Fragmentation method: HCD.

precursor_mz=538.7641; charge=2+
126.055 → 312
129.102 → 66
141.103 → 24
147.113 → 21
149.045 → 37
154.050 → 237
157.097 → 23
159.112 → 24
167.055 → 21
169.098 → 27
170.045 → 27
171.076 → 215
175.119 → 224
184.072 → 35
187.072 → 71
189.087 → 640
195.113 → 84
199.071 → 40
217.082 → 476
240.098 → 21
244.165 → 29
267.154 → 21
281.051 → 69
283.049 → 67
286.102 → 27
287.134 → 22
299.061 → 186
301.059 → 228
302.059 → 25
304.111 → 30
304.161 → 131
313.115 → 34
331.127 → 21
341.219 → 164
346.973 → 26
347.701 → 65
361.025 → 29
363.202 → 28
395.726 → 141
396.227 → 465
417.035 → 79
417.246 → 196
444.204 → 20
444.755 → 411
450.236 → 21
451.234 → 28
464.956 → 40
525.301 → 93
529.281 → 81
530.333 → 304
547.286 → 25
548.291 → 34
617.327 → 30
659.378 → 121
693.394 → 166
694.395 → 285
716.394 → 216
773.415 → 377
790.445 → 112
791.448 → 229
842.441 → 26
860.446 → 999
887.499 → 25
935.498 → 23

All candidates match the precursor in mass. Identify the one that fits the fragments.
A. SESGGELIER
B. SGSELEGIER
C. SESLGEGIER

Choice A (SESGGELIER). The matched b and y ions number 10 for A, 4 for B and 7 for C.

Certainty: 0.99
What each peak is:
- y1, 175.119
- int GE, 187.072
- a2, 189.087
- b2-H2O, 199.071
- b2, 217.082
- b3-H2O, 286.102
- y2-NH3, 287.134
- b3, 304.111
- y2, 304.161
- int ESGG, 331.127
- y3, 417.246
- y4, 530.333
- y5, 659.378
- y6, 716.394
- y7, 773.415
- y8-H2O, 842.441
- y8, 860.446